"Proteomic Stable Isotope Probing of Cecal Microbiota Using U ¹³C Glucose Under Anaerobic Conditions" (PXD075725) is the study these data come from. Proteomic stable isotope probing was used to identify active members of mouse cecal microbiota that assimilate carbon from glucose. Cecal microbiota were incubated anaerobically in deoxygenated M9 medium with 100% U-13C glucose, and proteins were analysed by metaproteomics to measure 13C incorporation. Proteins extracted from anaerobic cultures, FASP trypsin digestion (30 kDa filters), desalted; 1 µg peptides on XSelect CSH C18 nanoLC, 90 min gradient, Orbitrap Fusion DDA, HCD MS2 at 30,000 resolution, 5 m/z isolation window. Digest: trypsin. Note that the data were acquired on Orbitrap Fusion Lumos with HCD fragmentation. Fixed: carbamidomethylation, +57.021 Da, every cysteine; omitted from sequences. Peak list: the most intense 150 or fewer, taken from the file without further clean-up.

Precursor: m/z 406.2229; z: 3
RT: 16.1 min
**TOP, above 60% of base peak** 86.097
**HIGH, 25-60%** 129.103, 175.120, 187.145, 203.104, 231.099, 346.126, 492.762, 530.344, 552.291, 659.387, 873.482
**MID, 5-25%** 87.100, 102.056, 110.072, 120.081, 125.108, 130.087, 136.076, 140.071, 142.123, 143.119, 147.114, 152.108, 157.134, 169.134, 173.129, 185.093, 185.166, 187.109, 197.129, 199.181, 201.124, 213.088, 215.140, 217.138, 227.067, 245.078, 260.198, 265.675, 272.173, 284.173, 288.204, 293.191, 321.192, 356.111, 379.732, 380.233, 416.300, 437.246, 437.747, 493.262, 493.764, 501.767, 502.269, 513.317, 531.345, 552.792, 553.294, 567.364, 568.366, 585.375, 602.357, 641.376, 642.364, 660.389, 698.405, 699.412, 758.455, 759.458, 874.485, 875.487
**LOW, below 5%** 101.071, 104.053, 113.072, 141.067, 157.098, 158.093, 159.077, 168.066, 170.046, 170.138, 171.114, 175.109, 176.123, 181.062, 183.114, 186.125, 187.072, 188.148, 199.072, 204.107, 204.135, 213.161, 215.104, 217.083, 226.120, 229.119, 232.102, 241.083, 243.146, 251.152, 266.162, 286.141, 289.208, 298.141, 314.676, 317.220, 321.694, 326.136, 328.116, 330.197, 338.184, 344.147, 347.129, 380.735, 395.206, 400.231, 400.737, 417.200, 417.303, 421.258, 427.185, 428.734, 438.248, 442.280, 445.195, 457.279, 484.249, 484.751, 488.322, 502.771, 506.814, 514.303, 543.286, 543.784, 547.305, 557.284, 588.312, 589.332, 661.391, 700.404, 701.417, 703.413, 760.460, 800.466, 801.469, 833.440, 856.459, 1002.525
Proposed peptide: LTEDVENKLR [99%]
Modifications: none
Molecular formula: C51H89N15O19
Calculated mass: 1215.6459 Da
Precursor error: +0.8 ppm
Matched intensity: 65%
Bond coverage: 9 of 9
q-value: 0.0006
Neutral mass: 1215.647 Da
Residues the ladder does not order: none
Marked peaks: immonium L/I at 86.097, immonium L/I 13C at 87.100, immonium E at 102.056, y1-NH3 at 158.093, y1 at 175.120, y1 13C at 176.123, internal DV-CO at 187.109, a2 at 187.145, a2 13C at 188.148, b2-H2O at 197.129, internal VE-CO at 201.124, internal TE-CO at 203.104, internal TE-CO 13C at 204.107, internal TE-H2O at 213.088, internal DV at 215.104, b2 at 215.140, internal ED-CO at 217.083, internal ED-H2O at 227.067, internal VE at 229.119, internal TE at 231.099, internal TE 13C at 232.102, internal NK at 243.146, internal ED at 245.078, y4++ at 265.675, y2 at 288.204, y2 13C at 289.208, y5-H2O++ at 321.192, y5-H2O++ 13C at 321.694, internal EDV-H2O at 326.136, internal TED-H2O at 328.116, y5++ at 330.197, internal EDV at 344.147, internal TED at 346.126, internal TED 13C at 347.129, y6++ at 379.732, y6++ 13C at 380.233, y6++ 13C2 at 380.735, y3 at 416.300, y3 13C at 417.303, y7-NH3++ at 428.734, y7++ at 437.246, y7++ 13C at 437.747, y7++ 13C2 at 438.248, internal TEDV at 445.195, y8-H2O++ at 492.762, y8-H2O++ 13C at 493.262, y8-H2O++ 13C2 at 493.764, y8++ at 501.767, y8++ 13C at 502.269, y8++ 13C2 at 502.771, y4-NH3 at 513.317, y4 at 530.344, y4 13C at 531.345, y9-H2O++ at 543.286, y9-H2O++ 13C at 543.784, y9++ at 552.291, y9++ 13C at 552.792, y9++ 13C2 at 553.294, y5-H2O at 641.376, y5-NH3 at 642.364, y5 at 659.387, y5 13C at 660.389, y5 13C2 at 661.391, y6 at 758.455, y6 13C at 759.458, y6 13C2 at 760.460, y7-NH3 at 856.459, y7 at 873.482, y7 13C at 874.485, y7 13C2 at 875.487, y8 at 1002.525